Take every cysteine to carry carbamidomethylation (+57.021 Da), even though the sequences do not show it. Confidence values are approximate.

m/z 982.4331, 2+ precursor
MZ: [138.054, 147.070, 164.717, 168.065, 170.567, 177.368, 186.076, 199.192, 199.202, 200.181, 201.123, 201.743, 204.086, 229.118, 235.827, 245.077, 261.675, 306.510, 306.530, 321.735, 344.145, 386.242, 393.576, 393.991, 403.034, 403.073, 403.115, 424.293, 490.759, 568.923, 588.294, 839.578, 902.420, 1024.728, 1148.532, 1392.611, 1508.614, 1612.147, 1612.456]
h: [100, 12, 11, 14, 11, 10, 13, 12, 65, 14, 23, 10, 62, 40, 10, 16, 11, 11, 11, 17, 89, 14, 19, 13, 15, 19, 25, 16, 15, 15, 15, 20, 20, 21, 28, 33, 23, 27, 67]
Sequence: VEDLDEDEEDENKEKK, 90%
Molecular formula: C79H126N20O38 | Backbone bonds with an ion: 4 of 15 | Protein: Putative heat shock protein (A0A3Q0KHG3) | Residues: 246-261
Assigned peaks:
mz,ion
1148.532,y9
1392.611,y11
229.118,b2
344.145,b3
386.242,y3-H2O
201.123,a2

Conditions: Organism of origin: Schistosoma mansoni. Sample details: material: esophageal fragment of adult worm; time: adult, 45 days after mouse infection. The enzyme used for digestion was trypsin. Measurements were performed with Q Exactive HF as the instrument.